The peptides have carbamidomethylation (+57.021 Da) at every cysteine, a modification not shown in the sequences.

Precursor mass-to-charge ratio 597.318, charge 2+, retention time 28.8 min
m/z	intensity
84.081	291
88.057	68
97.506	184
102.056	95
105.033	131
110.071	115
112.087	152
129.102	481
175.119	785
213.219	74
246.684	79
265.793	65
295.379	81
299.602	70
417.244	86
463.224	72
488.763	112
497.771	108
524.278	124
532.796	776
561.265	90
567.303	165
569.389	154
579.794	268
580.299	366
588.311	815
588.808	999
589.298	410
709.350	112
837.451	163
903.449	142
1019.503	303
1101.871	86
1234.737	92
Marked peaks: 175.119 y1+ | 417.244 y3+ | 580.299 y4+ | 709.350 y5+ | 837.451 y6+ | 532.796 y8++ | 1019.503 b8+ | 488.763 y7-NH3++ | 524.278 y8-NH3++ | 102.056 a1+ | 588.311 precursor-H2O++ | 588.808 precursor-NH3++ | 84.081 imm. K-NH3 | 112.087 imm. R-NH3
Proposed sequence: EARKEYLER
Match confidence: high, 99%
PTMs: none
Formula: C51H84N16O17
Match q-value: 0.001
Protein: Thiosulfate sulfurtransferase (TST, Q16762)
Species: Homo sapiens
Observed mass: 1192.621 Da

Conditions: Organisms in this study: Homo sapiens and Mus musculus. Digestion was done with trypsin. Analysis was carried out on Q Exactive.